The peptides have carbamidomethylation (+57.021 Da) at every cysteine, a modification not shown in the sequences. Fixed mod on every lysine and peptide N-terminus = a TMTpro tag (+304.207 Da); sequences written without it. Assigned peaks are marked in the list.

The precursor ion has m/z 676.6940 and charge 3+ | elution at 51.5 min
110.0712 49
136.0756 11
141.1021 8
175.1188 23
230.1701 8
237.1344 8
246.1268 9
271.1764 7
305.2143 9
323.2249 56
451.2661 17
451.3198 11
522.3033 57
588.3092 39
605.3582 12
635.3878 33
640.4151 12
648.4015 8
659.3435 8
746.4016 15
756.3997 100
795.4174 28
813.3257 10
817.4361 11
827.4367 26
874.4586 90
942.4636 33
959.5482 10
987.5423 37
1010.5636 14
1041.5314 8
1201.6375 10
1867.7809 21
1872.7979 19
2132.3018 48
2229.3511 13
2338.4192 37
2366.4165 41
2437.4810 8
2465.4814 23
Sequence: no confident match
Neutral mass: 2027.060 Da

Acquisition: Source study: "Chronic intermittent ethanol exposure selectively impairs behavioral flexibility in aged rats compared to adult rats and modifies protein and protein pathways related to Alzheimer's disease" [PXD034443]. The sample comes from Rattus norvegicus. Sample conditions: material: hippocampus; time: young adult (8 weeks old at start); tmt mix: ethanol gavage and water gavage rats; fraction: 21. Proteolytic enzyme: trypsin. Acquired on Q Exactive HF.